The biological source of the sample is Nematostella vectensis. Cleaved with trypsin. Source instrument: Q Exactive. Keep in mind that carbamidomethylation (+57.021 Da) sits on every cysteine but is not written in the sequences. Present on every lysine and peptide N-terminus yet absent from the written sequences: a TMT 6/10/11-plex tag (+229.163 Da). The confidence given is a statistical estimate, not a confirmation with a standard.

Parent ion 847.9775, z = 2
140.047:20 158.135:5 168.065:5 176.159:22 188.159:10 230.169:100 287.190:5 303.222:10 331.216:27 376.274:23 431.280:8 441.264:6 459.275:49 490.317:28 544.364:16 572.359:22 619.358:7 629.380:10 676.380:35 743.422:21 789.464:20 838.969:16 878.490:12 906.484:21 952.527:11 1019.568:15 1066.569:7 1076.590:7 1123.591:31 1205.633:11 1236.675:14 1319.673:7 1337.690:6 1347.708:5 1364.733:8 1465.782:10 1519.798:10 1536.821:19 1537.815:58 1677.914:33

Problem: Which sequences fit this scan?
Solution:
- TQIGNYLGENK 0.99

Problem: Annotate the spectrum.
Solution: 230.169: cleaved tag, 303.222: a1, 331.216: b1, 376.274: y1, 431.280: a2, 441.264: b2-18, 459.275: b2, 490.317: y2, 544.364: a3, 572.359: b3, 619.358: y3, 629.380: b4, 676.380: y4, 743.422: b5, 789.464: y5, 838.969: parent-18^2, 878.490: a6, 906.484: b6, 952.527: y6, 1019.568: b7, 1066.569: y7, 1076.590: b8, 1123.591: y8, 1205.633: b9, 1236.675: y9, 1319.673: b10, 1347.708: y10-17, 1364.733: y10

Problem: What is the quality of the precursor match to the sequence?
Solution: The calculated m/z equals 847.9775; accordingly, the error equals 0.0 ppm.